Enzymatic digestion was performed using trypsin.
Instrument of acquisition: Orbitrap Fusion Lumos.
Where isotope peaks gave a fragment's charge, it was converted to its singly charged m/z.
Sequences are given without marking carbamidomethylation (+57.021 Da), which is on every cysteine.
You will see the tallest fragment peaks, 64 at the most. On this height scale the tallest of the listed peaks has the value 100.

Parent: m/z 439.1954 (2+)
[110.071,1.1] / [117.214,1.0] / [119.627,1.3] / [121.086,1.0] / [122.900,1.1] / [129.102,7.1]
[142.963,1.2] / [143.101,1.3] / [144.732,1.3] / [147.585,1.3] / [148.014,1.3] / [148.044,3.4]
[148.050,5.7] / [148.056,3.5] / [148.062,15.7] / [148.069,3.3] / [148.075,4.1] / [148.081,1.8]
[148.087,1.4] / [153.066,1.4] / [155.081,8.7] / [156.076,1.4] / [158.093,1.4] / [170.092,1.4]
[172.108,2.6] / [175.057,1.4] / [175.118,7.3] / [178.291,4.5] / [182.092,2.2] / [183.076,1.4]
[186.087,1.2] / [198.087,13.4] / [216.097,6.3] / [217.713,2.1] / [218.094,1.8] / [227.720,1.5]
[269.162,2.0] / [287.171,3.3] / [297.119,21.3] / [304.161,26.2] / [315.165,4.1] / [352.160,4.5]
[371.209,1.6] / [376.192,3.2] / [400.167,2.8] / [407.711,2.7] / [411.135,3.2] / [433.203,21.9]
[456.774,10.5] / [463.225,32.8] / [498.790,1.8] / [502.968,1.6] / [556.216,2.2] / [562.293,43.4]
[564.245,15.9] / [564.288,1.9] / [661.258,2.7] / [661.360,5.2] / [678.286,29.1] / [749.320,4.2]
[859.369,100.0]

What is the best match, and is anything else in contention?
QANMEER - very high, 99%

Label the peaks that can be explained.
{"175.12": "y1", "304.16": "y2", "433.20": "y3", "564.25": "y4", "678.29": "y5", "749.32": "y6", "158.09": "y1-NH3", "661.26": "y5-NH3", "182.09": "b2-H2O", "183.08": "b2-NH3", "297.12": "b3-NH3", "556.22": "b5-H2O", "172.11": "a2"}

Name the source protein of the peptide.
Gelsolin (Gsn, P13020), residues 347 to 353.

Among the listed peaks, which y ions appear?
y1, y2, y3, y4, y5 and y6.

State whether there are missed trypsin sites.
Missed cleavages: none.

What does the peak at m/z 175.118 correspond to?
m/z 175.118 = y1; the last residue (R), charge 1+.